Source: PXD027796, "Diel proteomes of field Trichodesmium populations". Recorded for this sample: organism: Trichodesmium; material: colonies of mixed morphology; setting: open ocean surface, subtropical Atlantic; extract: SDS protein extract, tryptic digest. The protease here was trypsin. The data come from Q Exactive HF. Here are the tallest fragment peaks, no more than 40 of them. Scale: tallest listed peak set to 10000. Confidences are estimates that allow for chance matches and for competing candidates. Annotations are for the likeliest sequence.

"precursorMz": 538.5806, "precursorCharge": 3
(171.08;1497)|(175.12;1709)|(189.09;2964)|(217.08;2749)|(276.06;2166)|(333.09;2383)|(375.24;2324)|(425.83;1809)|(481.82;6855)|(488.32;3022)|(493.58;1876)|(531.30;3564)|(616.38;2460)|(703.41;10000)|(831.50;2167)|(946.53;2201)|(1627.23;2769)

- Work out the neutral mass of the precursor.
  Taking the proton mass 1.00728 off the m/z and then multiplying by 3 gives 1612.720 Da.

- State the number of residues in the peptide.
  14 amino acid residues.

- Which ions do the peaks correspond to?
  y_1 = 175.12, y_3 = 375.24, y_4 = 488.32, y_5 = 616.38, y_6 = 703.41, y_7 = 831.50, y_8 = 946.53, b_2 = 276.06, b_3 = 333.09, internal-TS-H2O = 171.08, internal-TS = 189.09

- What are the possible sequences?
  #1 C(cam)DGM(ox)TSDKSQLLSR (confident)

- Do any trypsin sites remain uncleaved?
  Cleavage was missed after K8, for a total of 1.

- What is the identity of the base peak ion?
  Assignment for m/z 703.41: y_6, i.e. the last 6 residues (SQLLSR), charge 1+.

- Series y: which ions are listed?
  y1, y3, y4, y5, y6, y7 and y8.